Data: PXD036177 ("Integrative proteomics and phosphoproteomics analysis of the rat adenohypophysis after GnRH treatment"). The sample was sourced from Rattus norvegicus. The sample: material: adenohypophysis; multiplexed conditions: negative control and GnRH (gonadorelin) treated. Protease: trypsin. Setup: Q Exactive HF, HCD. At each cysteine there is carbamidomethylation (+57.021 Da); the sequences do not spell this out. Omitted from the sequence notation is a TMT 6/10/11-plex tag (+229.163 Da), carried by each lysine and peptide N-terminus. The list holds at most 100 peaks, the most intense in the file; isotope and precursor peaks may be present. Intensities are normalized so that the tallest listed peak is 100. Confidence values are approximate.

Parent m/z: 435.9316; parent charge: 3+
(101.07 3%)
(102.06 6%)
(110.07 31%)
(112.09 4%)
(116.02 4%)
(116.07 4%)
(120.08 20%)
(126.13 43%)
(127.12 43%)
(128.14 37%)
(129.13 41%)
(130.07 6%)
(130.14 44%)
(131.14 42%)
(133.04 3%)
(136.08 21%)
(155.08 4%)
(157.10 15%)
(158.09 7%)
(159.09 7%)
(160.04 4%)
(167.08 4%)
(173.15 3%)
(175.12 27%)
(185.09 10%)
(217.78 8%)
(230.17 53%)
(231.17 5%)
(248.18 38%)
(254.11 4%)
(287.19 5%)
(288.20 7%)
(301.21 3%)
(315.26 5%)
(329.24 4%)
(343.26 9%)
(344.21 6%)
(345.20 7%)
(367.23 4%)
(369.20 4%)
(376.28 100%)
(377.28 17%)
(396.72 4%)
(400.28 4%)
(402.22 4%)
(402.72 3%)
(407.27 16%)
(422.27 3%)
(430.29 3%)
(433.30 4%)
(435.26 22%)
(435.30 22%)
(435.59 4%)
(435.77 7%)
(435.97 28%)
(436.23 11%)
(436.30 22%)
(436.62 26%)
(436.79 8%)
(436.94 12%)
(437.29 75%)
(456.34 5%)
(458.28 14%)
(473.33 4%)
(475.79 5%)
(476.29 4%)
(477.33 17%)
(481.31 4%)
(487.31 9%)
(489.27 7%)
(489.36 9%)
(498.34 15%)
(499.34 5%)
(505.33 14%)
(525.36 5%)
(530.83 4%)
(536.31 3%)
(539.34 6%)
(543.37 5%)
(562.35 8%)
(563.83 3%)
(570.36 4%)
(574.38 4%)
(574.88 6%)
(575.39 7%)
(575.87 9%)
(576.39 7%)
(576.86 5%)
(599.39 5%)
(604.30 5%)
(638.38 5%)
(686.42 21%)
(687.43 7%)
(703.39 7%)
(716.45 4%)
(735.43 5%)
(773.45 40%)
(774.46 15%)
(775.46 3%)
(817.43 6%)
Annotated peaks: 376.28 is y1 +K, 489.36 is y2 +I, 343.26 is b1 +I, 400.28 is b2 +G, 487.31 is b3 +S, 703.39 is b5 +TD, 817.43 is b6 +N, 315.26 is a1, 230.17 is whole tag, 126.13 is reporter ion, 127.12 is reporter ion, 128.14 is reporter ion, 129.13 is reporter ion, 130.14 is reporter ion, 131.14 is reporter ion, 231.17 is whole tag isotope, 377.28 is y1 isotope
Peptide call: IGSTDNIK (0.99)
PTMs: only the fixed ones | Bond coverage: 6 of 7 | Protein: Microtubule-associated protein 2 (Map2, P15146) | Position in protein: 1680-1687 | Organism: Rattus norvegicus | Measured neutral mass: 1304.773 Da